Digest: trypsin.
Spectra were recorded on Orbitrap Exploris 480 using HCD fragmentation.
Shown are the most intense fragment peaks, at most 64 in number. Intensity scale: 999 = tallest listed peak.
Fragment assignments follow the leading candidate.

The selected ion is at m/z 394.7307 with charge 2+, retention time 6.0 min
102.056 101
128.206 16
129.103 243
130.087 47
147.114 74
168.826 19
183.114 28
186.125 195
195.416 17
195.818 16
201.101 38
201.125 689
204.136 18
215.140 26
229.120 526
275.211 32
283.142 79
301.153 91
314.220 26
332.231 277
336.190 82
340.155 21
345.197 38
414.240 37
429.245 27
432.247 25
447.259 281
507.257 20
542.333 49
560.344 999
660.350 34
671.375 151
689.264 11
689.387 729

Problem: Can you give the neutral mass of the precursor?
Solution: 787.447 Da, i.e. (m/z − 1.00728) × 2.

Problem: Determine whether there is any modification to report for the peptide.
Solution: No, none.

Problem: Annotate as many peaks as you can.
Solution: y5 = 560.344; y6 = 689.387; a2 = 201.125; b2 = 229.120; y4 = 447.259; y3 = 332.231; y1-H2O = 129.103; int. GK = 186.125; y6-H2O = 671.375; immonium E = 102.056; int. DGK = 301.153; y6-H2O++ = 336.190; y1 = 147.114; y5-H2O = 542.333; y1-NH3 = 130.087; y6++ = 345.197; int. IDGK = 414.240; y2 = 275.211; y4-H2O = 429.245; y3-H2O = 314.220

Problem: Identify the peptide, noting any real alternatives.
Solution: VEIDGKK (firm, 99%)

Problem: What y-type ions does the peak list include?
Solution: y1, y2, y3, y4, y5 and y6.

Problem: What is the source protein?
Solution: Dissimilatory-type sulfite reductase subunit beta (dsrB, A0A4P6HUH6, Solidesulfovibrio carbinolicus), residues 241 to 247.

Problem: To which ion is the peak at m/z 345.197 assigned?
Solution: Ion y6++ is the peak at m/z 345.197: the last 6 residues (EIDGKK), charge 2+.

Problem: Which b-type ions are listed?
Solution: b2.